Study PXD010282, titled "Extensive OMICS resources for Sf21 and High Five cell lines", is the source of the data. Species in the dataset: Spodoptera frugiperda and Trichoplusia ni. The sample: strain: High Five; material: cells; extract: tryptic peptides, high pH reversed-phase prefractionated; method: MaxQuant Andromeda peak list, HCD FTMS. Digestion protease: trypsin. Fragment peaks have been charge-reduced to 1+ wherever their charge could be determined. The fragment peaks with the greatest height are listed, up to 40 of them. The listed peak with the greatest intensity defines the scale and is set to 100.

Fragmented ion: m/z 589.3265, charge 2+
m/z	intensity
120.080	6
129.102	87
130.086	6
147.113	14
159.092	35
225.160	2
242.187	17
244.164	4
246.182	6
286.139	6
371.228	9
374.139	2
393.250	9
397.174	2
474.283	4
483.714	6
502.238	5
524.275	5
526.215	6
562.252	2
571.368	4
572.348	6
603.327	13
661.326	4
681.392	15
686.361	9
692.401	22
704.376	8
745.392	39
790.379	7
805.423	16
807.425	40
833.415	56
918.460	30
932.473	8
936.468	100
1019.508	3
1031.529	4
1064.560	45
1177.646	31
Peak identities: 147.113 y1; 246.182 y2; 393.250 y3; 692.401 y6; 807.425 y7; 936.468 y8; 1064.560 y9; 242.187 b2; 371.228 b3; 932.473 b8; 129.102 y1-H2O; 130.086 y1-NH3; 918.460 y8-H2O; 524.275 y9-NH3++; 225.160 b2-NH3; 1177.646 p; 286.139 internal-N(deam)GL; 120.080 F immonium
Top candidate: LKEN(deam)GLEFVK (confidence 99%)
Precursor mass error: -0.5 ppm; Matched intensity: 64%; Bond coverage: 7 of 9; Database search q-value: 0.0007; Protein: Short/branched chain specific acyl-CoA dehydrogenase, mitochondrial (LOC113505313, A0A7E5WSI0); Protein positions: 339-348; Species: Trichoplusia ni; Neutral mass: 1176.638 Da